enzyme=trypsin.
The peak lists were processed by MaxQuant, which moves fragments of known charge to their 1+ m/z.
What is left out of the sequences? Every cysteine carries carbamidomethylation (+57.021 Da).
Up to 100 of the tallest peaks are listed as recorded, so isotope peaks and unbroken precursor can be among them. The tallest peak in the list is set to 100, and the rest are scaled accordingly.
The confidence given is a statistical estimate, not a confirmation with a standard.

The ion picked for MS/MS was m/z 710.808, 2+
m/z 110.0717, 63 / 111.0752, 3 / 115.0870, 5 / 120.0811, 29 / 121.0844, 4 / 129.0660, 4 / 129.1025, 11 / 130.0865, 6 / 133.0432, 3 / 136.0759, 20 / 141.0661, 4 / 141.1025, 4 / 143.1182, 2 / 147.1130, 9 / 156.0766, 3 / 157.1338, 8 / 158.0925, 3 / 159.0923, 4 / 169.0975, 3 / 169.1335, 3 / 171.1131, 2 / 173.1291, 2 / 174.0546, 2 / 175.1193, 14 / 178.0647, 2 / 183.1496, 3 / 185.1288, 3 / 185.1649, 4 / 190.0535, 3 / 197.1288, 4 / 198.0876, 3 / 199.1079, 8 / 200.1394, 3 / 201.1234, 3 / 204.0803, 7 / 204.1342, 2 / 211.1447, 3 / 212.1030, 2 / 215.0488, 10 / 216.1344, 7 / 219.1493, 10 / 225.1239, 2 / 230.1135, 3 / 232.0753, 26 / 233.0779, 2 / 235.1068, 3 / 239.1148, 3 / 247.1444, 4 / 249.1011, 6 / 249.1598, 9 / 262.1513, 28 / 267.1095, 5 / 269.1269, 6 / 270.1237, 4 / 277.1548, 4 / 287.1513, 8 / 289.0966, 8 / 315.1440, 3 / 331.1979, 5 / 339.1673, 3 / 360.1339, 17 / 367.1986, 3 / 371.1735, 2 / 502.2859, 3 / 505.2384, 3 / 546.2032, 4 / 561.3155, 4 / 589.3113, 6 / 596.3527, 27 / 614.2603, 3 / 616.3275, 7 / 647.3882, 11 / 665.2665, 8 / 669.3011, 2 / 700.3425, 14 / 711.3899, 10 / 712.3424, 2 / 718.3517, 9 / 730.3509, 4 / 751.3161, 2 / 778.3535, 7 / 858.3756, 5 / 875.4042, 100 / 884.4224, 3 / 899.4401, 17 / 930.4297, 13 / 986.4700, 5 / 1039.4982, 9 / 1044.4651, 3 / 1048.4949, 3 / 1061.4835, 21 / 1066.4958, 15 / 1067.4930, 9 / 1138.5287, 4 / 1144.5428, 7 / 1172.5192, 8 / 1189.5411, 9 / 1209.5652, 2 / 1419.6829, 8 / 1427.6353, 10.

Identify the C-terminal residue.
Arginine, i.e. R.

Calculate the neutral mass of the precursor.
That works out to 1419.601 Da: (m/z − 1.00728) × 2.

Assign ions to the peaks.
133.0432 is imm(C(cam)); 158.0925 is y1-NH3; 159.0923 is imm(W); 175.1193 is y1; 204.0803 is a2; 232.0753 is b2; 233.0779 is b2+i; 262.1513 is y2; 360.1339 is b3; 371.1735 is internal-PLC; 505.2384 is y4; 614.2603 is internal-PLCQD; 665.2665 is y5; 778.3535 is y6; 858.3756 is y7-NH3; 875.4042 is y7; 1044.4651 is y8-NH3; 1061.4835 is y8; 1172.5192 is y9-NH3; 1189.5411 is y9

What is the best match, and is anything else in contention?
ACQWPLCQDSR
ID confidence: 99%

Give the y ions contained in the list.
y1, y2, y4, y5, y6, y7, y8 and y9.

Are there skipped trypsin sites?
The peptide contains none.